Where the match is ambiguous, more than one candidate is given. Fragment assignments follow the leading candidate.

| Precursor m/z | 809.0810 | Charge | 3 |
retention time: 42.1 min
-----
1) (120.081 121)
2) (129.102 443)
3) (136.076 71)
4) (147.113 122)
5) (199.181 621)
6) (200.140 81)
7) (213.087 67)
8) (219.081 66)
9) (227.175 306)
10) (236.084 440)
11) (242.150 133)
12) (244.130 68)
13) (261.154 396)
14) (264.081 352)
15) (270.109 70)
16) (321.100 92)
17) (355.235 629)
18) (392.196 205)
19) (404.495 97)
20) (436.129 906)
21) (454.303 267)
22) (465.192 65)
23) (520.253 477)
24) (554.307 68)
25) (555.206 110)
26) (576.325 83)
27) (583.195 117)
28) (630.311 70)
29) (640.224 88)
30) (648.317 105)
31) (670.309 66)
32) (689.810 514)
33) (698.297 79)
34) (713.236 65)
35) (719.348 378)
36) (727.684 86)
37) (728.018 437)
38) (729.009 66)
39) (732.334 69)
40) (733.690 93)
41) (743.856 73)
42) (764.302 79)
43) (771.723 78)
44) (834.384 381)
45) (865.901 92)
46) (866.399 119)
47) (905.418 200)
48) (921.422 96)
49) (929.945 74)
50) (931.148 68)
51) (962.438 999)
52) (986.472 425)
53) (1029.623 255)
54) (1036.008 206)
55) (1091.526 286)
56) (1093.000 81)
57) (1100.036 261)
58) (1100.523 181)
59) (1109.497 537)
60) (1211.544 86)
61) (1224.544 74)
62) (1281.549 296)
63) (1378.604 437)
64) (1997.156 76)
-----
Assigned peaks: y(1) +K at 147.113, y(2) +N at 261.154, y(3) +M at 392.196, y(5) +GA at 520.253, y(6) +Q at 648.317, y(7) +A at 719.348, y(8) +D at 834.384, y(9) +A at 905.418, y(10) +G at 962.438, y(11) +F at 1109.497, y(12) +D at 1224.544, y(13) +G at 1281.549, y(14) +P at 1378.604, y(14)^2 at 689.810, y(17)^2 +SKH at 865.901, y(18)^2 +Q at 929.945, y(19)^2 +L at 986.472, y(20)^2 +V at 1036.008, y(21)^2 +Q at 1100.036, y(21)^3 at 733.690, b(2) +II at 227.175, b(3) +Q at 355.235, b(4) +V at 454.303, y(1)-H2O at 129.102, y(2)-NH3 at 244.130, y(18)-NH3^2 at 921.422, y(21)-NH3^2 at 1091.526, b(9)-H2O at 1029.623, a(2) at 199.181, IQ internal at 242.150, PGD internal at 270.109, Imm-F at 120.081, y(17)^2 isotope at 866.399
Peptide candidates: {"IIQVLQSKHPGDFGADAQGAMNK": "99%"}
Modifications: none
Monoisotopic mass: 2424.2220 Da
Error: -0.3 ppm
Species: Homo sapiens
Precursor neutral mass: 2424.221 Da
Order not fixed by the main ion series: S7-H9, G19-A20

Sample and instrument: The sample material stems from Homo sapiens. The peptide ions were fragmented by HCD.